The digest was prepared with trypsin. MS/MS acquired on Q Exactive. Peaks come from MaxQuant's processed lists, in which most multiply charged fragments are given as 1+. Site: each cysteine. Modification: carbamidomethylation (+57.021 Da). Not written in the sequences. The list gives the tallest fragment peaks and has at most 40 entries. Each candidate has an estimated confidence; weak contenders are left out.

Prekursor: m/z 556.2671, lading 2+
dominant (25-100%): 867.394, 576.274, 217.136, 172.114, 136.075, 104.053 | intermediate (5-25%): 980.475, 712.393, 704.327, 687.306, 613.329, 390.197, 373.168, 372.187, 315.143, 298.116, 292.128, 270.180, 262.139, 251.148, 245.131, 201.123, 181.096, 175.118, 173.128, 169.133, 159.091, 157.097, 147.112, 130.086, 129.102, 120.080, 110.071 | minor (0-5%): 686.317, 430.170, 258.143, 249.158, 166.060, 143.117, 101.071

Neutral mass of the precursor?
The neutral mass is 1110.520 Da, from (m/z − 1.00728) × 2.

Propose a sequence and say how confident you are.
MLYQWQDK
Reliability: 99%

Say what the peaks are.
217.136 (a2); 136.075 (imm Y); 867.394 (y6); 104.053 (imm M); 576.274 (y4); 245.131 (b2); 129.102 (y1-H2O); 292.128 (int(YQ)); 262.139 (y2); 687.306 (y5-NH3); 147.112 (y1); 159.091 (imm W); 315.143 (int(QW)); 372.187 (y3-H2O); 390.197 (y3); 704.327 (y5); 373.168 (y3-NH3); 130.086 (y1-NH3); 980.475 (y7); 101.071 (imm Q); 430.170 (int(WQD)); 686.317 (y5-H2O)

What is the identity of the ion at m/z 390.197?
The signal at m/z 390.197 is annotated y3: the last 3 residues (QDK), charge 1+.

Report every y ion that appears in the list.
y1, y2, y3, y4, y5, y6 and y7.

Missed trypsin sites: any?
No.

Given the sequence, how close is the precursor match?
Theory gives m/z 556.2657; the error is then +2.5 ppm.